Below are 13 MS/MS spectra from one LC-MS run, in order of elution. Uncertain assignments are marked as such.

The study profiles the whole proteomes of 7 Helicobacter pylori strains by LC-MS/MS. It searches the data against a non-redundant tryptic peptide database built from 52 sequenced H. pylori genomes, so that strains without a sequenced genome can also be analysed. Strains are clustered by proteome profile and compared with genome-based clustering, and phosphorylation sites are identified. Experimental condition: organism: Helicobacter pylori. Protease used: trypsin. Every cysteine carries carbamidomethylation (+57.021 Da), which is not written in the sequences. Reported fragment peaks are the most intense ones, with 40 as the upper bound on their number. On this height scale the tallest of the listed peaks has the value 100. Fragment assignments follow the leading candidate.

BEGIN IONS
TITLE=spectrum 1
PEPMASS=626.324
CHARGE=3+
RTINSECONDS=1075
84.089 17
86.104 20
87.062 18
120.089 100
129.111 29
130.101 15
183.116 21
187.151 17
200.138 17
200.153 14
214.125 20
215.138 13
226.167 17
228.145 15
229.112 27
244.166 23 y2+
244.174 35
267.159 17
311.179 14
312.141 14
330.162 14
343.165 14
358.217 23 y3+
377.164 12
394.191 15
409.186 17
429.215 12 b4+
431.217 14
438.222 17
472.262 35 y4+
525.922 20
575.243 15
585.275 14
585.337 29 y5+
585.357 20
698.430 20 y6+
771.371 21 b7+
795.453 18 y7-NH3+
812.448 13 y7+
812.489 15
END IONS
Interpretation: VNNTLNDFFNLLNNPK
Probability: 90%
Modified residues: none; Explained intensity: 24%

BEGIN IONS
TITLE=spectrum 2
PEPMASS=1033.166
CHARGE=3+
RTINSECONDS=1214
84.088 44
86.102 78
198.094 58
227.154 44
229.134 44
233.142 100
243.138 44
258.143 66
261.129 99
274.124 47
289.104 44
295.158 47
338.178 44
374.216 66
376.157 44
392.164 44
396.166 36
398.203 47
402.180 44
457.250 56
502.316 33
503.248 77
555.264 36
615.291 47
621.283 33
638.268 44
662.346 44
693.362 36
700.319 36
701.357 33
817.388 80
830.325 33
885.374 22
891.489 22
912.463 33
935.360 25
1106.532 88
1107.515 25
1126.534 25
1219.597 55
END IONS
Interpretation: no reliable match

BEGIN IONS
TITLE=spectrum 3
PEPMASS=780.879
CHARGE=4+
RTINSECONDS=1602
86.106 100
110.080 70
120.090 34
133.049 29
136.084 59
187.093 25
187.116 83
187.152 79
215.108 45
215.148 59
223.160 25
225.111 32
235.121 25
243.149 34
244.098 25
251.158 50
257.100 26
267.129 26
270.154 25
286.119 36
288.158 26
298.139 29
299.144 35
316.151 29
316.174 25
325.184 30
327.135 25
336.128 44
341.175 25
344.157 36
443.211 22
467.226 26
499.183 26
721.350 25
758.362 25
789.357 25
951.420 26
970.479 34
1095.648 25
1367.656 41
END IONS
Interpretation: unknown

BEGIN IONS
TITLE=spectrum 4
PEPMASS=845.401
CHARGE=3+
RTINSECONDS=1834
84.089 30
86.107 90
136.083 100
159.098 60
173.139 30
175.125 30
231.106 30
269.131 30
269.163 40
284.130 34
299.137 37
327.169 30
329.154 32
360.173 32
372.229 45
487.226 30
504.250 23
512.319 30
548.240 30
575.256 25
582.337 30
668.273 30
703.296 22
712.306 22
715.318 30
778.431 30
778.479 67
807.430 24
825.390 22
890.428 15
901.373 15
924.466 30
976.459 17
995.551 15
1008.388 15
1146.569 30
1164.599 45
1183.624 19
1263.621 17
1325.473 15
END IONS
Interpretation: no peptide assigned

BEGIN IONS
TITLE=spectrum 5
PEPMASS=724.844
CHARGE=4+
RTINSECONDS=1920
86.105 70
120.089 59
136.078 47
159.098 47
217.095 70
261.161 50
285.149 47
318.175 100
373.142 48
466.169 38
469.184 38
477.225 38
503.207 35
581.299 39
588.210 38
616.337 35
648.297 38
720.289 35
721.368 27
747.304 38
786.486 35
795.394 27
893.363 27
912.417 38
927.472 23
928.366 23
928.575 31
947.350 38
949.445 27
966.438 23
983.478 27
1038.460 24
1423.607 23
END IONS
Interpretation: unknown

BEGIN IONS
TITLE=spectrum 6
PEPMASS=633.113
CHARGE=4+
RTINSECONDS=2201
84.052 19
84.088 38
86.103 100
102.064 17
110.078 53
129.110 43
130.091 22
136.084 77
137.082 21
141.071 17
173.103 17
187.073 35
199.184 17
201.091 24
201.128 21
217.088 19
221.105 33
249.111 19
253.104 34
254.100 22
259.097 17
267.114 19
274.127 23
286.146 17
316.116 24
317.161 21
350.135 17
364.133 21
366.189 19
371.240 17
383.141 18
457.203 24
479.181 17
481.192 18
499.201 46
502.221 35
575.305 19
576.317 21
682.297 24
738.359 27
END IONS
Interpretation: unknown

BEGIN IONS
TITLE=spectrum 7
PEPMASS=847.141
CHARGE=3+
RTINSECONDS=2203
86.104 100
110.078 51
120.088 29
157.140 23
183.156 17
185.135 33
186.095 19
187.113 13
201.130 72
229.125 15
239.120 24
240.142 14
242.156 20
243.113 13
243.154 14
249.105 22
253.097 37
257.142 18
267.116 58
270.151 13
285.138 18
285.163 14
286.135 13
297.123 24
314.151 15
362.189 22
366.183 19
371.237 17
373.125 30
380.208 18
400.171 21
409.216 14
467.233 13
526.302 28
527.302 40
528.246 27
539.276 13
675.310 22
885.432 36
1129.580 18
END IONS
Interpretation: unknown

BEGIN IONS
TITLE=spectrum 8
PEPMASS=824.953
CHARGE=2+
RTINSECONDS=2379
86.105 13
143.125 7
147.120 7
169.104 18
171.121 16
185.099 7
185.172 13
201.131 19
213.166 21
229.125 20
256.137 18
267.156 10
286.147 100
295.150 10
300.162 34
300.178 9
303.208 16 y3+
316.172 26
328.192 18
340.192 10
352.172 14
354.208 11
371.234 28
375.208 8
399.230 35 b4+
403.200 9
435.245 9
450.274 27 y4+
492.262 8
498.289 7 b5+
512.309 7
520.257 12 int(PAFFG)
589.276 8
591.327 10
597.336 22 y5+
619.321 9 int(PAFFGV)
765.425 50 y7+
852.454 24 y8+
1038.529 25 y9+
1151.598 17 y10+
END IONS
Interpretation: VADLVLWSPAFFGVK
Probability: 90%
Modified residues: none; Explained intensity: 33%

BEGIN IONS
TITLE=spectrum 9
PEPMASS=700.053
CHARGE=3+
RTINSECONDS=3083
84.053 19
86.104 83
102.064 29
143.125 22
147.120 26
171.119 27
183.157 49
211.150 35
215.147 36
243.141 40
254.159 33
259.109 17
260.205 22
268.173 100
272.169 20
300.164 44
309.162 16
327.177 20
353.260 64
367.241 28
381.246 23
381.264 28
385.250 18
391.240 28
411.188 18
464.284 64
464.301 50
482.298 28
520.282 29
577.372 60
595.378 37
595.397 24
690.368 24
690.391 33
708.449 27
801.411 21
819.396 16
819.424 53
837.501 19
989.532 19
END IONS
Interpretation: unassigned

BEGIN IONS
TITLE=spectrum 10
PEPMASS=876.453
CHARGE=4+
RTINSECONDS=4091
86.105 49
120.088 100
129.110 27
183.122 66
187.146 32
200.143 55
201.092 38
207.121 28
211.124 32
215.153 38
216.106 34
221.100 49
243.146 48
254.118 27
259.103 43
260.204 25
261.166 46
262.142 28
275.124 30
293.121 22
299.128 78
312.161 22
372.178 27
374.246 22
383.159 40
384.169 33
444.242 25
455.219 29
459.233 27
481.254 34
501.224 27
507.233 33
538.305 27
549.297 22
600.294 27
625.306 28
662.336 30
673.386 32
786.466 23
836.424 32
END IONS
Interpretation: not identified

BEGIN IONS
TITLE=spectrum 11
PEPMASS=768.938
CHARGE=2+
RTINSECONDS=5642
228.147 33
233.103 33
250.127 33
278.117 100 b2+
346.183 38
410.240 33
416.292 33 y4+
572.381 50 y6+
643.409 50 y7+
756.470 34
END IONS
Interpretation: YNLYNILAGVLGVK
Probability: 90%
Modified residues: none; Explained intensity: 53%; Protein match: UDP-N-acetylmuramoyl-L-alanyl-D-glutamate--2,6-diaminopimelate ligase (murE, O26027)

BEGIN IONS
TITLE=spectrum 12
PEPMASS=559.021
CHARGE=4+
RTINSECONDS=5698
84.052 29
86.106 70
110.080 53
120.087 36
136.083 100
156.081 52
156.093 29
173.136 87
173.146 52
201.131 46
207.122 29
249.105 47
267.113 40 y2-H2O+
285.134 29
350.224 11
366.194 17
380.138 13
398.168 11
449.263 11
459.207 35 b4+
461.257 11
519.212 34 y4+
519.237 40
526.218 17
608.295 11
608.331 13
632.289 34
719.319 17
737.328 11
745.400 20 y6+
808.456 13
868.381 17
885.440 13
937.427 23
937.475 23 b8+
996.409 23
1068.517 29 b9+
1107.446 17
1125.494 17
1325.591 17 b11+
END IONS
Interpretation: SIEEIVHEMQEYILSFEH
Probability: 90%
Modified residues: none; Explained intensity: 17%; Protein match: Adenylate kinase (adk, A0ABD7CC58)

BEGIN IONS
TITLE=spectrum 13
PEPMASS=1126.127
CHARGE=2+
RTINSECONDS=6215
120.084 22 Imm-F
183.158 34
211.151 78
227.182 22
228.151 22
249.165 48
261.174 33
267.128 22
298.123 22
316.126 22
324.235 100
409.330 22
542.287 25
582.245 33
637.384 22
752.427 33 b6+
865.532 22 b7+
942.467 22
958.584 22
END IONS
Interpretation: TYFVLKLQSKGMIFYATIK
Probability: 25%